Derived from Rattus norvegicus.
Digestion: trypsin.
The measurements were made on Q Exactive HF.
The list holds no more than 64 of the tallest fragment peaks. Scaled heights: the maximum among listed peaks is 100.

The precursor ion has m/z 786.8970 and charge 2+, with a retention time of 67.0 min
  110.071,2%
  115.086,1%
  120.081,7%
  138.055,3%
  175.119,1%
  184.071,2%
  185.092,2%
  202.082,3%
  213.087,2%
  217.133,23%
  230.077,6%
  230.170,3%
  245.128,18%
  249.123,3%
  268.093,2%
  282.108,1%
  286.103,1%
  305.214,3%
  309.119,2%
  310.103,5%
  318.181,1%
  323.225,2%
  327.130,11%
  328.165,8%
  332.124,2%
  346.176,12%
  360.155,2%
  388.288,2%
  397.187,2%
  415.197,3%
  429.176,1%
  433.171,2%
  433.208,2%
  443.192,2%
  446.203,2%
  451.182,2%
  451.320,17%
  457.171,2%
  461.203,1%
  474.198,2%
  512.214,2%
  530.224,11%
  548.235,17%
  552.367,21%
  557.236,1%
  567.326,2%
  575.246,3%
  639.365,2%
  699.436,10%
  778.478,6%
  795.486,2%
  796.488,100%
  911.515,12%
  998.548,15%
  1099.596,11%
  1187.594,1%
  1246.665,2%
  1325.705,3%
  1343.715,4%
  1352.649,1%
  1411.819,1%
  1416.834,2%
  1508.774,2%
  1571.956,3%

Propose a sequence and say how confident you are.
NDPFTSDPFTK(+304.21) (99%)

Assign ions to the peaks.
y4 (796.49), internal-PF-CO (217.13), y2 (552.37), internal-PF (245.13), y1 (451.32), internal-PFTSD (548.24), y6 (998.55), y5 (911.52), internal-PFT (346.18), b3 (327.13), y7 (1099.60), y3 (699.44), internal-PFT-H2O (328.17), imm F (120.08), y4-H2O (778.48), b2 (230.08), b3-NH3 (310.10), y9 (1343.72), internal-FT (249.12), cleaved tag (305.21), b5 (575.25), y9-H2O (1325.71), a2 (202.08), y8 (1246.67), a4 (446.20), internal-FTSD (451.18), internal-DPF (360.16), b4-NH3 (457.17), b4 (474.20), internal-DP (213.09), internal-PFTS (433.21), b3-H2O (309.12), internal-DP-CO (185.09), b5-H2O (557.24), internal-DPFT (461.20)

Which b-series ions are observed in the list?
b2, b3, b4 and b5.

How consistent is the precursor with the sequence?
By calculation the m/z is 786.8969, which means an error of +0.1 ppm.